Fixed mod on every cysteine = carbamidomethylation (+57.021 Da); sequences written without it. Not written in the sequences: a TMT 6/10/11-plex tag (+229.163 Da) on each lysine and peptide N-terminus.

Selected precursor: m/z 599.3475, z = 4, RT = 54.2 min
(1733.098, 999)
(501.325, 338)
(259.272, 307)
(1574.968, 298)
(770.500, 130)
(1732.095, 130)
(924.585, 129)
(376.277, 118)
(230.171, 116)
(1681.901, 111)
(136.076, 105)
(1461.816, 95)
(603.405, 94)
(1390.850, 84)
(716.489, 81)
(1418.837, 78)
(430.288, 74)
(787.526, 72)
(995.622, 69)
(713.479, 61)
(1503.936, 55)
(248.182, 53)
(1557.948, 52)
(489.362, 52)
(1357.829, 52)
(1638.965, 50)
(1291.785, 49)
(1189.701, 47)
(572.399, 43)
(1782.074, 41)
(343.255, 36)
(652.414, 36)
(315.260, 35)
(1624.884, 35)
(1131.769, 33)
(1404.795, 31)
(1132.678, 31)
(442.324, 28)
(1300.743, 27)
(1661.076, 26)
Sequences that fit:
* TVAVIGYGSQGHAHALNLK (prob. 0.99)
Modified residues: only the fixed ones; Chemical formula: C102[13C]8H178N28[15N]2O29; Monoisotopic mass: 2393.3585 Da; Matched intensity: 42%; Cleavages seen: 15 of 18; Protein: Ketol-acid reductoisomerase (NADP(+)) (ilvC, P37253); Location: 19-37; Residues whose order the peaks leave open: T1-V2, V4-I5, S9-Q10
Labelled peaks:
b3 501.325
b6 770.500
y6 924.585
y1 376.277
cleaved tag 230.171
y14 1681.901
imm(Y) 136.076
y12 1461.816
y3 603.405
y4 716.489
b2 430.288
y5 787.526
y7 995.622
b5 713.479
y2 489.362
y9 1189.701
y13 1624.884
y11 1404.795
y8 1132.678
y10-NH3 1300.743

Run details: Organism: Bacillus subtilis PY79. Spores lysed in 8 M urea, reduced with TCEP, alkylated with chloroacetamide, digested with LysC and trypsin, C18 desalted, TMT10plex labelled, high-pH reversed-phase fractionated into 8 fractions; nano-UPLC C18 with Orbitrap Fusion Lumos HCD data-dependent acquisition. Proteolysis: trypsin.